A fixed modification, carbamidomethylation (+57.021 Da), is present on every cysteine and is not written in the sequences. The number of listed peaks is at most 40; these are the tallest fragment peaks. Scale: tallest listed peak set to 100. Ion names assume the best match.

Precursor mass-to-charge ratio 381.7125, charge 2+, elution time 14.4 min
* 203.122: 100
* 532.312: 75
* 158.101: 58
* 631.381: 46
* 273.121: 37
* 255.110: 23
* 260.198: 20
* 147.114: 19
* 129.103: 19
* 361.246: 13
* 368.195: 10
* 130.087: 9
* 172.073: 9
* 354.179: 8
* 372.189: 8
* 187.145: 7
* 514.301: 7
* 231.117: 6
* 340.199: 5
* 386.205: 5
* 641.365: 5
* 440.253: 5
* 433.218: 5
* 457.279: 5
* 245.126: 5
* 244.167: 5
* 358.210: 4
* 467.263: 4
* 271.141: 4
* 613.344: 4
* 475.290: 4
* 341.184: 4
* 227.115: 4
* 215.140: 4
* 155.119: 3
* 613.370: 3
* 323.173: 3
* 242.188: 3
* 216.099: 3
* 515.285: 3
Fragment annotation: 147.114 y1 +K, 260.198 y2 +L, 361.246 y3 +T, 475.290 y4 +N, 532.312 y5 +G, 631.381 y6 +V, 231.117 b2 +MV, 129.103 y1-H2O, 130.087 y1-NH3, 242.188 y2-H2O, 457.279 y4-H2O, 514.301 y5-H2O, 515.285 y5-NH3, 613.370 y6-H2O, 203.122 a2, 172.073 int. GN, 187.145 int. TL-CO, 215.140 int. TL, 216.099 int. NT, 255.110 int. GNT-H2O, 271.141 int. VGN, 273.121 int. GNT, 372.189 int. VGNT, 386.205 int. GNTL
Possible sequences:
* MVGNTLK (prob. 0.99)
Modified residues: none | Elemental formula: C32H59N9O10S | Error: -0.1 ppm | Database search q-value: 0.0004 | Taxon: Kuenenia stuttgartiensis | Neutral mass: 761.410 Da

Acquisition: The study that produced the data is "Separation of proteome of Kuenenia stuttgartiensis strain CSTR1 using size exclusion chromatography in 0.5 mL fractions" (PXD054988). Sample: Candidatus Kuenenia stuttgartensis. The sample: run type: fraction series; strain: CSTR1; material: cell extract; extract: size exclusion fraction F4 (0.5 mL); fraction: F4. Enzymatic digestion was performed using trypsin. Instrument: Orbitrap Fusion (fragmentation by HCD).